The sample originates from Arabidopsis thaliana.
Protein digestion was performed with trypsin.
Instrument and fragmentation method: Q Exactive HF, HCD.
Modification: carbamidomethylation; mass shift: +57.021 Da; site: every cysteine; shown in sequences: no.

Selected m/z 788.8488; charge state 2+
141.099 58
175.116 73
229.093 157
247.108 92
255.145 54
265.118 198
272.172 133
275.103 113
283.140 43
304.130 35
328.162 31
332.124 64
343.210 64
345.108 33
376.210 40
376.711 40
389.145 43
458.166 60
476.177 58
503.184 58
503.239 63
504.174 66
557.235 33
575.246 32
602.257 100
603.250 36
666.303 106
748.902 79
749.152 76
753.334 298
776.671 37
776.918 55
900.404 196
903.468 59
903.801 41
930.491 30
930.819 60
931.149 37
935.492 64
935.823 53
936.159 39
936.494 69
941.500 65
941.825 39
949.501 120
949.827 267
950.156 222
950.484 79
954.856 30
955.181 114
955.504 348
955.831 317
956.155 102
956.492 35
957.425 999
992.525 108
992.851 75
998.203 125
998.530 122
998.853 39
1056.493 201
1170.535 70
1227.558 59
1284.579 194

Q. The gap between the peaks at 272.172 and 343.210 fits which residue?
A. For a gap of 71.038, the match is alanine (A), with residue mass 71.037.

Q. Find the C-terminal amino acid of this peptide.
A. Arginine, symbol R.

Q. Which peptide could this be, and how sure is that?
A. EYGGNVGFSYCAPR (confident, 99%)

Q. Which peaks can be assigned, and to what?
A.
ion	m/z
int(GGN)	229.09
y2-NH3+	255.15
a2+	265.12
y2+	272.17
b2-H2O+	275.10
int(GGNV)	328.16
b3-H2O+	332.12
y3+	343.21
b4-H2O+	389.15
b5-H2O+	503.18
y4+	503.24
b5-NH3+	504.17
b6-H2O+	602.26
y5+	666.30
y6+	753.33
y7+	900.40
y8+	957.43
y9+	1056.49
y10+	1170.54
y11+	1227.56
y12+	1284.58

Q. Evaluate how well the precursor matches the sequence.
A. The m/z should be 788.8461 in theory, so the error is +3.4 ppm.